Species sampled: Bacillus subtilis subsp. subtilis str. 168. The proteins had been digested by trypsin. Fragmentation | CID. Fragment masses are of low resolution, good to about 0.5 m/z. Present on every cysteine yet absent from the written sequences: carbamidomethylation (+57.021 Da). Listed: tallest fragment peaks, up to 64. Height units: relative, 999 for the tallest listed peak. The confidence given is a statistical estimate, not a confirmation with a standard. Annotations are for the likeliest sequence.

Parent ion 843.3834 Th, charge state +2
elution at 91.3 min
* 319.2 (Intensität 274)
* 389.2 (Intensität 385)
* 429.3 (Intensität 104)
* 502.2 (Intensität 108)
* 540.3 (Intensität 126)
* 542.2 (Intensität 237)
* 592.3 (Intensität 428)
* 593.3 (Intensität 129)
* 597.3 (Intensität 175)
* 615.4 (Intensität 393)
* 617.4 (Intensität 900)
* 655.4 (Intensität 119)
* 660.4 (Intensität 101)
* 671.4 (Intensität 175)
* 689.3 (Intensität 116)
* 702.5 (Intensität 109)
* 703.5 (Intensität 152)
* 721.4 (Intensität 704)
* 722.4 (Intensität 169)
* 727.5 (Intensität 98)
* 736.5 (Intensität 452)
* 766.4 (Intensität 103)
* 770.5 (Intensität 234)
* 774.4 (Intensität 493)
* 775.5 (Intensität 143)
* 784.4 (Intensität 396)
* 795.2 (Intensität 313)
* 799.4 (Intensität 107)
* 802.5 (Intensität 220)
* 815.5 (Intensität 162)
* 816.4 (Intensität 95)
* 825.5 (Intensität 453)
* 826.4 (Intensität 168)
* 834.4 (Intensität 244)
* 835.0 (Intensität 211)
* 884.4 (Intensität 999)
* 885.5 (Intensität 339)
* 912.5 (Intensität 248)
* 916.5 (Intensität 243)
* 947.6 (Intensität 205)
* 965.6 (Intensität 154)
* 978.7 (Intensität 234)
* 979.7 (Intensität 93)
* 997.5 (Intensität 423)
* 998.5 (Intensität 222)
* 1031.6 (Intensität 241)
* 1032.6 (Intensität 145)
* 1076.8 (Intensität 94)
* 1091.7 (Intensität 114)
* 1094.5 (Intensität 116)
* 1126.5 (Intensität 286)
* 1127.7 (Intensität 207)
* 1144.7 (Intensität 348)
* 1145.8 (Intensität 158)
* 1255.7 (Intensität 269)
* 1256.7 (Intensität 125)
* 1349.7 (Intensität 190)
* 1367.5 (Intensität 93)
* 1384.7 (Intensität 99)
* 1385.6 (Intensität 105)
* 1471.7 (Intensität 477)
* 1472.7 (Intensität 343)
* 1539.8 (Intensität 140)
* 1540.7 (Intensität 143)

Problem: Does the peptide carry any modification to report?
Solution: The answer is no.

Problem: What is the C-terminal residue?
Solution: Lysine, symbol K.

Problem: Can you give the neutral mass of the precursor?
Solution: 1684.752 Da, found by subtracting 1.00728 from the m/z and multiplying the difference by 2.

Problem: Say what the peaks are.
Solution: y3 at 319.2 | y5 at 592.3 | y5 M+1 at 593.3 | b6-H2O at 671.4 | b6 at 689.3 | y6 at 721.4 | y6 M+1 at 722.4 | y12 2+ at 736.5 | b7-H2O at 784.4 | b7 at 802.5 | prec-H2O 2+ at 834.4 | y7 at 884.4 | y7 M+1 at 885.5 | b8-H2O at 947.6 | b8 at 965.6 | y8 at 997.5 | y8 M+1 at 998.5 | b9 at 1094.5 | y9 at 1126.5 | y9 M+1 at 1127.7 | b11-H2O at 1349.7 | y11 at 1384.7 | y11 M+1 at 1385.6 | y12 at 1471.7 | y12 M+1 at 1472.7 | b13 at 1539.8 | b13 M+1 at 1540.7

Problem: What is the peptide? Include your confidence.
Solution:
#1 TISEEELYECLGDK, 99%

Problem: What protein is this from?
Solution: SPbeta prophage-derived uncharacterized protein YopR (yopR, O34558), residues 92 to 105.

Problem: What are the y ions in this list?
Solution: y3, y5, y6, y7, y8, y9, y11 and y12.

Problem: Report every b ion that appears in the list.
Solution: b6, b7, b8, b9 and b13.

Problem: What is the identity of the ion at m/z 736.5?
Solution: The peak at m/z 736.5 comes from y12 2+, that is, the last 12 residues (SEEELYECLGDK), charge 2+.